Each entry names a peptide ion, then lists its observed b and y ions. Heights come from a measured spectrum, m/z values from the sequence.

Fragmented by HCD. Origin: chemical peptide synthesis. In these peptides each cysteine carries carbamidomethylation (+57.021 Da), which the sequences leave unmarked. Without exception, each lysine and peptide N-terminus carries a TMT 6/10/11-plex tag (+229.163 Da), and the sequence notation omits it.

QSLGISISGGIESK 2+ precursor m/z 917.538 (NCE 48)
- m_z=358.229 intensity=100 ion=b1
- m_z=376.276 intensity=30 ion=y1
- m_z=445.261 intensity=84 ion=b2
- m_z=463.308 intensity=27 ion=y2
- m_z=558.345 intensity=30 ion=b3
- m_z=592.350 intensity=10 ion=y3
- m_z=615.366 intensity=63 ion=b4
- m_z=705.434 intensity=2 ion=y4
- m_z=728.450 intensity=13 ion=b5
- m_z=762.456 intensity=3 ion=y5
- m_z=815.482 intensity=9 ion=b6
- m_z=819.477 intensity=4 ion=y6
- m_z=906.509 intensity=4 ion=y7
- m_z=928.567 intensity=1 ion=b7
- m_z=1015.599 intensity=1 ion=b8

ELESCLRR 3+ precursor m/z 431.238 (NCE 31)
- m_z=166.114 intensity=2 ion=y2(2+)
- m_z=175.119 intensity=48 ion=y1
- m_z=222.656 intensity=8 ion=y3(2+)
- m_z=302.671 intensity=4 ion=y4(2+)
- m_z=331.220 intensity=7 ion=y2
- m_z=346.187 intensity=100 ion=y5(2+)
- m_z=359.213 intensity=35 ion=b1
- m_z=444.304 intensity=10 ion=y3
- m_z=467.250 intensity=27 ion=y7(2+)
- m_z=472.297 intensity=55 ion=b2
- m_z=559.297 intensity=30 ion=b7(2+)
- m_z=601.339 intensity=60 ion=b3
- m_z=604.335 intensity=2 ion=y4
- m_z=688.371 intensity=13 ion=b4
- m_z=691.367 intensity=3 ion=y5
- m_z=820.409 intensity=3 ion=y6
- m_z=848.402 intensity=7 ion=b5
- m_z=933.493 intensity=1 ion=y7
- m_z=961.486 intensity=3 ion=b6

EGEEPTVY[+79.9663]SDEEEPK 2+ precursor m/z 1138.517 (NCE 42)
- m_z=359.213 intensity=25 ion=b1
- m_z=376.276 intensity=19 ion=y1
- m_z=416.234 intensity=14 ion=b2
- m_z=473.328 intensity=100 ion=y2
- m_z=545.277 intensity=47 ion=b3
- m_z=602.371 intensity=8 ion=y3
- m_z=674.319 intensity=43 ion=b4
- m_z=731.414 intensity=5 ion=y4
- m_z=771.372 intensity=6 ion=b5
- m_z=860.456 intensity=7 ion=y5
- m_z=872.420 intensity=12 ion=b6
- m_z=971.488 intensity=7 ion=b7
- m_z=975.483 intensity=2 ion=y6
- m_z=1062.515 intensity=4 ion=y7
- m_z=1214.518 intensity=1 ion=b8
- m_z=1416.577 intensity=2 ion=b10

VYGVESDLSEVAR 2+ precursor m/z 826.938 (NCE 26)
- m_z=175.119 intensity=32 ion=y1
- m_z=246.156 intensity=4 ion=y2
- m_z=329.239 intensity=94 ion=b1
- m_z=345.224 intensity=24 ion=y3
- m_z=474.267 intensity=4 ion=y4
- m_z=492.302 intensity=36 ion=b2
- m_z=549.323 intensity=14 ion=b3
- m_z=581.291 intensity=9 ion=y11(2+)
- m_z=648.392 intensity=22 ion=b4
- m_z=674.383 intensity=100 ion=y6
- m_z=777.434 intensity=29 ion=b5
- m_z=789.410 intensity=7 ion=y7
- m_z=864.466 intensity=7 ion=b6
- m_z=876.442 intensity=29 ion=y8
- m_z=979.493 intensity=84 ion=b7
- m_z=1005.485 intensity=21 ion=y9
- m_z=1092.578 intensity=10 ion=b8
- m_z=1104.553 intensity=8 ion=y10
- m_z=1161.575 intensity=36 ion=y11
- m_z=1179.609 intensity=5 ion=b9
- m_z=1308.652 intensity=22 ion=b10
- m_z=1324.638 intensity=81 ion=y12
- m_z=1407.720 intensity=9 ion=b11
- m_z=1478.758 intensity=14 ion=b12

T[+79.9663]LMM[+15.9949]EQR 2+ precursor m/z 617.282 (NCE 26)
- m_z=175.119 intensity=30 ion=y1
- m_z=303.178 intensity=100 ion=y2
- m_z=411.184 intensity=50 ion=b1
- m_z=412.194 intensity=4 ion=y6(2+)
- m_z=432.220 intensity=11 ion=y3
- m_z=524.268 intensity=7 ion=b2
- m_z=579.255 intensity=13 ion=y4
- m_z=655.309 intensity=21 ion=b3
- m_z=710.296 intensity=14 ion=y5
- m_z=802.344 intensity=9 ion=b4
- m_z=823.380 intensity=31 ion=y6
- m_z=931.387 intensity=28 ion=b5
- m_z=1059.445 intensity=9 ion=b6

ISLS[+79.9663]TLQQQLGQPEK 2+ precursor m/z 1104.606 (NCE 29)
- m_z=343.254 intensity=21 ion=b1
- m_z=376.276 intensity=37 ion=y1
- m_z=430.286 intensity=8 ion=b2
- m_z=543.370 intensity=16 ion=b3
- m_z=602.371 intensity=100 ion=y3
- m_z=730.430 intensity=7 ion=y4
- m_z=787.451 intensity=30 ion=y5
- m_z=900.535 intensity=16 ion=y6
- m_z=924.500 intensity=3 ion=b6
- m_z=1028.594 intensity=10 ion=y7
- m_z=1052.559 intensity=7 ion=b7
- m_z=1156.652 intensity=10 ion=y8
- m_z=1180.618 intensity=4 ion=b8
- m_z=1284.711 intensity=9 ion=y9
- m_z=1308.676 intensity=4 ion=b9
- m_z=1397.795 intensity=5 ion=y10
- m_z=1421.760 intensity=4 ion=b10
- m_z=1606.840 intensity=8 ion=b12

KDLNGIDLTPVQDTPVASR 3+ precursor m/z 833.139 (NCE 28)
- m_z=351.731 intensity=15 ion=b2(2+)
- m_z=465.295 intensity=5 ion=b4(2+)
- m_z=493.805 intensity=10 ion=b5(2+)
- m_z=529.309 intensity=10 ion=y5
- m_z=535.285 intensity=25 ion=y10(2+)
- m_z=550.347 intensity=15 ion=b6(2+)
- m_z=585.809 intensity=10 ion=y11(2+)
- m_z=607.861 intensity=65 ion=b7(2+)
- m_z=630.357 intensity=20 ion=y6
- m_z=664.403 intensity=40 ion=b8(2+)
- m_z=714.927 intensity=100 ion=b9(2+)
- m_z=745.384 intensity=10 ion=y7
- m_z=812.987 intensity=10 ion=b11(2+)
- m_z=873.442 intensity=10 ion=y8
- m_z=934.530 intensity=10 ion=b13(2+)
- m_z=1069.564 intensity=60 ion=y10
- m_z=1170.611 intensity=15 ion=y11
- m_z=1283.695 intensity=5 ion=y12
- m_z=1428.846 intensity=5 ion=b9

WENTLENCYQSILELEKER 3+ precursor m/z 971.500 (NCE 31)
- m_z=175.119 intensity=63 ion=y1
- m_z=304.162 intensity=11 ion=y2
- m_z=331.213 intensity=52 ion=y3(2+)
- m_z=395.735 intensity=7 ion=y4(2+)
- m_z=416.250 intensity=47 ion=b1
- m_z=452.277 intensity=58 ion=y5(2+)
- m_z=516.798 intensity=16 ion=y6(2+)
- m_z=545.292 intensity=60 ion=b2
- m_z=573.340 intensity=28 ion=y7(2+)
- m_z=629.882 intensity=14 ion=y8(2+)
- m_z=659.335 intensity=34 ion=b3
- m_z=661.419 intensity=23 ion=y3
- m_z=673.398 intensity=26 ion=y9(2+)
- m_z=737.427 intensity=24 ion=y10(2+)
- m_z=760.383 intensity=64 ion=b4
- m_z=790.462 intensity=29 ion=y4
- m_z=818.959 intensity=13 ion=y11(2+)
- m_z=873.467 intensity=85 ion=b5
- m_z=898.974 intensity=28 ion=y12(2+)
- m_z=903.546 intensity=50 ion=y5
- m_z=955.996 intensity=65 ion=y13(2+)
- m_z=1002.509 intensity=100 ion=b6
- m_z=1020.517 intensity=39 ion=y14(2+)
- m_z=1032.589 intensity=66 ion=y6
- m_z=1077.059 intensity=33 ion=y15(2+)
- m_z=1116.552 intensity=56 ion=b7
- m_z=1127.583 intensity=21 ion=y16(2+)
- m_z=1145.673 intensity=95 ion=y7
- m_z=1184.604 intensity=57 ion=y17(2+)
- m_z=1249.126 intensity=42 ion=y18(2+)
- m_z=1258.757 intensity=25 ion=y8
- m_z=1276.583 intensity=40 ion=b8
- m_z=1305.170 intensity=12 ion=b17(2+)
- m_z=1345.789 intensity=65 ion=y9
- m_z=1369.691 intensity=83 ion=b18(2+)
- m_z=1439.646 intensity=23 ion=b9
- m_z=1473.847 intensity=24 ion=y10
- m_z=1567.705 intensity=10 ion=b10
- m_z=1636.911 intensity=13 ion=y11
- m_z=1654.737 intensity=7 ion=b11
- m_z=1767.821 intensity=5 ion=b12
- m_z=1910.984 intensity=3 ion=y13

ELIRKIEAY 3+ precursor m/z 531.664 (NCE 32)
- m_z=182.081 intensity=83 ion=y1
- m_z=253.118 intensity=50 ion=y2
- m_z=359.213 intensity=50 ion=b1
- m_z=371.245 intensity=33 ion=b4(2+)
- m_z=472.297 intensity=67 ion=b2
- m_z=561.348 intensity=17 ion=y7(2+)
- m_z=585.381 intensity=33 ion=b3
- m_z=617.890 intensity=100 ion=y8(2+)
- m_z=852.503 intensity=17 ion=y5

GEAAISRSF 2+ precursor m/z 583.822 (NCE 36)
- m_z=166.086 intensity=14 ion=y1
- m_z=253.118 intensity=21 ion=y2
- m_z=287.192 intensity=8 ion=b1
- m_z=409.219 intensity=4 ion=y3
- m_z=416.234 intensity=23 ion=b2
- m_z=457.766 intensity=43 ion=b7(2+)
- m_z=487.271 intensity=38 ion=b3
- m_z=496.251 intensity=8 ion=y4
- m_z=501.283 intensity=17 ion=b8(2+)
- m_z=558.308 intensity=100 ion=b4
- m_z=609.336 intensity=5 ion=y5
- m_z=671.393 intensity=44 ion=b5
- m_z=680.373 intensity=7 ion=y6
- m_z=751.410 intensity=19 ion=y7
- m_z=758.425 intensity=16 ion=b6
- m_z=880.452 intensity=5 ion=y8

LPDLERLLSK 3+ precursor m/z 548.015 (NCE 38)
- m_z=343.254 intensity=35 ion=b1
- m_z=376.276 intensity=10 ion=y1
- m_z=423.292 intensity=17 ion=y5(2+)
- m_z=440.307 intensity=1 ion=b2
- m_z=463.308 intensity=29 ion=y2
- m_z=477.285 intensity=12 ion=b6(2+)
- m_z=487.813 intensity=2 ion=y6(2+)
- m_z=544.355 intensity=100 ion=y7(2+)
- m_z=555.334 intensity=54 ion=b3
- m_z=576.392 intensity=23 ion=y3
- m_z=601.869 intensity=2 ion=y8(2+)
- m_z=633.885 intensity=2 ion=b9(2+)
- m_z=650.395 intensity=60 ion=y9(2+)
- m_z=668.418 intensity=11 ion=b4
- m_z=689.476 intensity=16 ion=y4
- m_z=797.461 intensity=8 ion=b5

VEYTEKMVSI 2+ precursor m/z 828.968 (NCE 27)
- m_z=329.239 intensity=20 ion=b1
- m_z=458.281 intensity=16 ion=b2
- m_z=604.850 intensity=14 ion=b6(2+)
- m_z=621.345 intensity=6 ion=b3
- m_z=670.370 intensity=34 ion=b7(2+)
- m_z=719.904 intensity=100 ion=b8(2+)
- m_z=722.392 intensity=3 ion=b4
- m_z=763.420 intensity=45 ion=b9(2+)
- m_z=806.501 intensity=10 ion=y5
- m_z=851.435 intensity=7 ion=b5
- m_z=935.543 intensity=3 ion=y6
- m_z=1036.591 intensity=4 ion=y7
- m_z=1199.654 intensity=7 ion=y8
- m_z=1328.697 intensity=9 ion=y9